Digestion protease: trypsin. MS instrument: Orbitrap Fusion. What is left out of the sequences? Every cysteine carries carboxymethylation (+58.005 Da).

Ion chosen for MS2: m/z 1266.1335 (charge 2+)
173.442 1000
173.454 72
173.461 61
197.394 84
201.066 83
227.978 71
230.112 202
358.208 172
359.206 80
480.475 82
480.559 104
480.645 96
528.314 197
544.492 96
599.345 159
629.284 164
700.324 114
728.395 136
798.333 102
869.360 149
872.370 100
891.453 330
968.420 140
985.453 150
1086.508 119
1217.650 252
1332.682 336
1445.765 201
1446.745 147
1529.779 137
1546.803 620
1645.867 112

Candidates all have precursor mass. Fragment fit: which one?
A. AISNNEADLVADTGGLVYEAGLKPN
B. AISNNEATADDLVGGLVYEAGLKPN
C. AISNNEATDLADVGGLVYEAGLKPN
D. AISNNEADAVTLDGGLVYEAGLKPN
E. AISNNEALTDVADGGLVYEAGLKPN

Answer: D, AISNNEADAVTLDGGLVYEAGLKPN.

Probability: 99%
Peak labels:
- 230.112: y2
- 358.208: y3
- 528.314: y5
- 599.345: y6
- 629.284: b6
- 700.324: b7
- 728.395: y7
- 798.333: b8-17
- 869.360: b9-17
- 891.453: y8
- 968.420: b10-17
- 985.453: b10
- 1086.508: b11
- 1217.650: y12
- 1332.682: y13
- 1445.765: y14
- 1529.779: y15-17
- 1546.803: y15
- 1645.867: y16